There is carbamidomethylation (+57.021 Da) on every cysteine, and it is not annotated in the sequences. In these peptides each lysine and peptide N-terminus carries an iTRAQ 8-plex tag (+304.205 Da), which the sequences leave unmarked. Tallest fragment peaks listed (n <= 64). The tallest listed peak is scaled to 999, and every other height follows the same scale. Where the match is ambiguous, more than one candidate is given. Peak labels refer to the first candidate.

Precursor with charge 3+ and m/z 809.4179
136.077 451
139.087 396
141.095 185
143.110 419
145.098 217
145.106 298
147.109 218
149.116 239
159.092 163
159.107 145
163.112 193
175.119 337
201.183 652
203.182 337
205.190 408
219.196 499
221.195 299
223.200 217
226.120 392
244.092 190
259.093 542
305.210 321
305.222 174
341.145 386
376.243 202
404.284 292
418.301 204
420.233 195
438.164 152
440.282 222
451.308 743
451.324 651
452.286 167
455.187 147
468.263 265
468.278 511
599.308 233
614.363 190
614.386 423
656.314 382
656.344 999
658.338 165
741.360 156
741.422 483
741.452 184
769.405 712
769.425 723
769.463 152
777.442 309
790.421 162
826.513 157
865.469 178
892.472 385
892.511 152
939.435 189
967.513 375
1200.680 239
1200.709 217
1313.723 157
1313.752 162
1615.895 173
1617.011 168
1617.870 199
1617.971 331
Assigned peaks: 451.324: y1 +K | 614.386: y2 +Y | 777.442: y3 +Y | 892.472: y4 +D | 468.278: b1 +Y | 599.308: b2 +M | 656.344: b3 +G | 769.425: b4 +L | 967.513: b6 +PT | 440.282: a1 | 341.145: PQD internal | 455.187: PQDN internal | 136.077: immonium Y
Possible sequences:
* YMGLPTPQDNLDYYK (prob. 99%)
Elemental formula: C97[13C]14H168N24[15N]2O32S
Precursor mass error: -5.4 ppm
Species: Felis catus
Measured neutral mass: 2425.232 Da
Stretches of unproven order: P5-T6, P7-L11

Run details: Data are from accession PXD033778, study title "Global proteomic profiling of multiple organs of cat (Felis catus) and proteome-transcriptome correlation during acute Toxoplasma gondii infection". Source species: Felis catus. Experimental condition: time: 7 days post-infection. Proteolysis: trypsin. Acquisition instrument: TripleTOF 5600.